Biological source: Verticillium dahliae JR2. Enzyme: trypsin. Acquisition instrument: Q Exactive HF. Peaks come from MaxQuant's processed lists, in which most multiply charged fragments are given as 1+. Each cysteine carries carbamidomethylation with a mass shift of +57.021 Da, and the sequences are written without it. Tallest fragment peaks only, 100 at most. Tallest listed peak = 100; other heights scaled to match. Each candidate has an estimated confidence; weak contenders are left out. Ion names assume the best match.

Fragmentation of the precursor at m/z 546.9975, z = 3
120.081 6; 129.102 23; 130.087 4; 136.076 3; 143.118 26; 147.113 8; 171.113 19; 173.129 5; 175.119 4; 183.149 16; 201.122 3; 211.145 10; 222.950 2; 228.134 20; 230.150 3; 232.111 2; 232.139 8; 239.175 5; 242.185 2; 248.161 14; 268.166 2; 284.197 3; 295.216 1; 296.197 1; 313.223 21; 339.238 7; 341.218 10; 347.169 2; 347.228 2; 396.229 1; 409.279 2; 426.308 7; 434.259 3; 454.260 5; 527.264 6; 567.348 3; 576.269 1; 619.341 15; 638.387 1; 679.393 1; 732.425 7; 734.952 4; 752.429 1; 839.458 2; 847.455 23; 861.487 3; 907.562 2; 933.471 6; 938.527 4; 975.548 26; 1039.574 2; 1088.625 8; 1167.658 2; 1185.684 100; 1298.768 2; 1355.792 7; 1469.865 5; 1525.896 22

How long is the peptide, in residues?
16 residues.

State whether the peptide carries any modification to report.
No, none.

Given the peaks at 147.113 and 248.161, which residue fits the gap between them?
The observed gap, 101.048, agrees with the residue mass of threonine (T), 101.048.

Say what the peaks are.
147.113,y1
248.161,y2
347.228,y3
434.259,y4
619.341,y6
732.425,y7
847.455,y8
975.548,y9
1088.625,y10
1185.684,y11
1298.768,y12
1355.792,y13
1525.896,y15
171.113,b2
284.197,b3
341.218,b4
907.562,b9
129.102,y1-H2O
130.087,y1-NH3
230.150,y2-H2O
143.118,a2
313.223,a4
173.129,int(VT-CO)
183.149,int(IP-CO)
201.122,int(VT)
211.145,int(IP)
228.134,int(GLG)
242.185,int(LK)
268.166,int(GIP)
339.238,int(PLK)
567.348,int(PLKDI)
638.387,int(PLKDIA)

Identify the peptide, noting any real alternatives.
1) LGLGIPLKDIANSVTK | confident, 99%

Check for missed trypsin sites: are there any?
The missed-cleavage count is 1, with no cut after K8.

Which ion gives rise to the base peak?
That's y11 at m/z 1185.684, in other words the last 11 residues (PLKDIANSVTK), charge 1+.

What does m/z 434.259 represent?
m/z 434.259 represents y4, namely the last 4 residues (SVTK), charge 1+.